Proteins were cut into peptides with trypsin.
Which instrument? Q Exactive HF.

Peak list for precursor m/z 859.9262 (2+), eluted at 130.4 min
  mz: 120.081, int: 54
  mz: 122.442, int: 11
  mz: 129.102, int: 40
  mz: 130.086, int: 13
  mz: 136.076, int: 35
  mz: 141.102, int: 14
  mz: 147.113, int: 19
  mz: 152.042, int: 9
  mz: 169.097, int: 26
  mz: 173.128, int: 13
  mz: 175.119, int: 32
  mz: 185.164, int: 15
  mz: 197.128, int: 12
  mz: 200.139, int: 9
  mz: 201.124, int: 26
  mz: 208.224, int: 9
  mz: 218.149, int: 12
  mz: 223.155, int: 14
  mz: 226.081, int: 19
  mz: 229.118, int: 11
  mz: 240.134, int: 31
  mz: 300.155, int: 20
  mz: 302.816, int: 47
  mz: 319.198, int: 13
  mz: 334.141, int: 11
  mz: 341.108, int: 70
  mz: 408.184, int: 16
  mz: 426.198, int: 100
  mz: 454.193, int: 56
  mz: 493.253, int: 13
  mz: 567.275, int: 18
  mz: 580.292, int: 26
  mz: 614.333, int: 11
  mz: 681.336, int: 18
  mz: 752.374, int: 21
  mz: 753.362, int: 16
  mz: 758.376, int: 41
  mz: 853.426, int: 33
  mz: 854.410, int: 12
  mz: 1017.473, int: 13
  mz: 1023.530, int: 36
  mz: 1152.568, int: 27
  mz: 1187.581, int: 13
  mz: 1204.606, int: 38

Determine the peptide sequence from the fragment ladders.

Neutral precursor mass: 1717.838 Da, from m/z 859.9262 at charge 2+.

y ions: C-terminus first, starting mass water plus a proton (19.018):
y1 147.113: +128.095 = K
y2 218.149: +71.036 = A
y3 319.198: +101.049 = T
y5 493.253: +174.055 = maybe S + S
y6 580.292: +87.039 = S
y7 681.336: +101.044 = T
y8 752.374: +71.038 = A
y9 853.426: +101.052 = T
y11 1023.530: +170.104 = a gap that may be A + V, or G + L/I (this step gives no order)
y12 1152.568: +129.038 = E
End of the y ladder to MH+: 566.28 = an unread stretch

b ladder, read from the N-terminal end, beginning with a proton (1.007):
b? 226.081: +225.074 = an unread stretch
b? 341.108: +115.027 = D
b? 454.193: +113.085 = L/I
b? 567.275: +113.082 = L/I

Sequence with mass gaps: (225.074 Da)DLLE(170.104 Da)TATS(174.055 Da)TAK. I and L are not distinguished.

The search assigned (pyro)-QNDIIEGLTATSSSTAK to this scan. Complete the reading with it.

225.074 = (pyro)-QN (calculated 225.075)
170.104 = GL (calculated 170.106)
174.055 = SS (calculated 174.064)
The peptide's calculated mass is 1717.837 Da.

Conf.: 99%
Annotation:
426.198,a4
341.108,b3
454.193,b4
129.102,y1-H2O
1023.530,y11
853.426,y9
1152.568,y12
201.124,y2-NH3
580.292,y6
752.374,y8
300.155,internal IEG
147.113,y1
226.081,b2
567.275,b5
681.336,y7
493.253,y5
319.198,y3
130.086,y1-NH3
218.149,y2
200.139,y2-H2O